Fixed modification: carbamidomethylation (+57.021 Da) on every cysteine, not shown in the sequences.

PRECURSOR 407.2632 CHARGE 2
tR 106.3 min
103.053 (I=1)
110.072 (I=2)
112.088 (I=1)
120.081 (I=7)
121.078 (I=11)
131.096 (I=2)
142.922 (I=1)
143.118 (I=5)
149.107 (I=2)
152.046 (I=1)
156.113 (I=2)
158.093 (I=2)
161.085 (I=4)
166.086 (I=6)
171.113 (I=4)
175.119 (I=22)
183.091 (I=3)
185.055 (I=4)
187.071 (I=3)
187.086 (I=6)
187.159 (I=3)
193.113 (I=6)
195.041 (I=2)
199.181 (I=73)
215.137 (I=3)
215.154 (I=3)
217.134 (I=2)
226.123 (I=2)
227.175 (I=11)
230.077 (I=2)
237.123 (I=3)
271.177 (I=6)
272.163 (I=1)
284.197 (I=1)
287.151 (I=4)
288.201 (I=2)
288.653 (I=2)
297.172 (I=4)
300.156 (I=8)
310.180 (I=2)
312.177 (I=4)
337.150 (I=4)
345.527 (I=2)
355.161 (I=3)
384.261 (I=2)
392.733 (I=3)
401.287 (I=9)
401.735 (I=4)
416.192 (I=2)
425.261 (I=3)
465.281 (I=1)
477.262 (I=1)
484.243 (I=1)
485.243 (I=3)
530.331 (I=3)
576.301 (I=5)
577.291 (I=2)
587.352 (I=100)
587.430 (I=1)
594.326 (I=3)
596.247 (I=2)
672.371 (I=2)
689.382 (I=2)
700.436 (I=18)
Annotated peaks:
imm(R-NH3)	112.088
int IG-CO	143.118
y_1-NH3	158.093
int IG	171.113
y_1	175.119
int GE	187.071
a_2	199.181
b_2	227.175
y_2-NH3	271.177
b_3	284.197
y_2	288.201
int IGE	300.156
y_3-NH3	384.261
y_3	401.287
y_4	530.331
y_5	587.352
y_6	700.436
Top hit: LIGEIIR
Certainty: 65%
Other contenders: LIGEILR (prob. 35%)
Precursor neutral mass: 812.512 Da

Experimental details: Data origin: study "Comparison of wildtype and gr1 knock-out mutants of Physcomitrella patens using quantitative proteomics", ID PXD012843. The specimen is from Physcomitrium patens. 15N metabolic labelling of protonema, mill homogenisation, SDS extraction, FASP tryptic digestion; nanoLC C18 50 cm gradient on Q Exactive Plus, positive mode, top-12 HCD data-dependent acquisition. The sample: material: protonema; treatment: low light; mixed genotypes: wild type background (plastid roGFP2 sensor line) and gr1 knockout. Proteolysis was carried out with trypsin. Method used for fragmentation: HCD.